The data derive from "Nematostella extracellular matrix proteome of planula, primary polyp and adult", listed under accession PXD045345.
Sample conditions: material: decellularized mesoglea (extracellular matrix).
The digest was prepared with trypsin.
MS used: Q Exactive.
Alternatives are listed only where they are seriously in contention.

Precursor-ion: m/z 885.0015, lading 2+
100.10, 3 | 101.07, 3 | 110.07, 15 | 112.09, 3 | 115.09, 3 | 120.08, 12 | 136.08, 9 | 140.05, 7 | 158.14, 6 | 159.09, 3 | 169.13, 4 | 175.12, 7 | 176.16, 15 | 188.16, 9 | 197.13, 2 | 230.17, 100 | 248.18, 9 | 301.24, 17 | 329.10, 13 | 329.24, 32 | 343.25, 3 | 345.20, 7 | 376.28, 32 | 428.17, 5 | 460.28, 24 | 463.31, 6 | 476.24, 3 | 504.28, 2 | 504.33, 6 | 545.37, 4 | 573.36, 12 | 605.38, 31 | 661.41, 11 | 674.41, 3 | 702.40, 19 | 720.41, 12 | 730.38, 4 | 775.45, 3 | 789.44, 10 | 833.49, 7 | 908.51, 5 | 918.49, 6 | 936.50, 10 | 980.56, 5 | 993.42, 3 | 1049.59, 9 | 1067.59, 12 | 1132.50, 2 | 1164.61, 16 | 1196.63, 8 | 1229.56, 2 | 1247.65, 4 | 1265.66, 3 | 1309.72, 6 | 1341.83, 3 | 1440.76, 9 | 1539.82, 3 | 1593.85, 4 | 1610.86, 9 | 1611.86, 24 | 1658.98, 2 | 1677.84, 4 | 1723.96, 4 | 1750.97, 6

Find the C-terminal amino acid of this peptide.
K = lysine.

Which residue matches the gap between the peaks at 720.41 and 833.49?
Delta = 113.08; match: leucine or isoleucine (L/I) (residue mass 113.08).

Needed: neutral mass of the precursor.
In daltons, 1767.988, from (m/z − 1.00728) × 2.

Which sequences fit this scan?
[TMT6plex]-VMLESFIDTQK[TMT6plex] (99%)

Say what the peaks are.
101.07 is imm. Q, 120.08 is imm. F, 230.17 is cleaved tag, 301.24 is a1, 329.24 is b1, 376.28 is y1, 460.28 is b2, 504.33 is y2, 545.37 is a3, 573.36 is b3, 605.38 is y3, 674.41 is a4, 702.40 is b4, 720.41 is y4, 789.44 is b5, 833.49 is y5, 908.51 is a6, 918.49 is b6-H2O, 936.50 is b6, 980.56 is y6, 1049.59 is b7, 1067.59 is y7, 1164.61 is b8, 1196.63 is y8, 1247.65 is b9-H2O, 1265.66 is b9, 1309.72 is y9, 1440.76 is y10

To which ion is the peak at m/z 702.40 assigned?
For m/z 702.40, the assignment is b4: the first 4 residues (VMLE), charge 1+.

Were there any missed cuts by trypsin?
No missed cleavages.

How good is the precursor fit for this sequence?
Error +2.1 ppm vs. calculated m/z 884.9996.

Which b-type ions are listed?
b1, b2, b3, b4, b5, b6, b7, b8 and b9.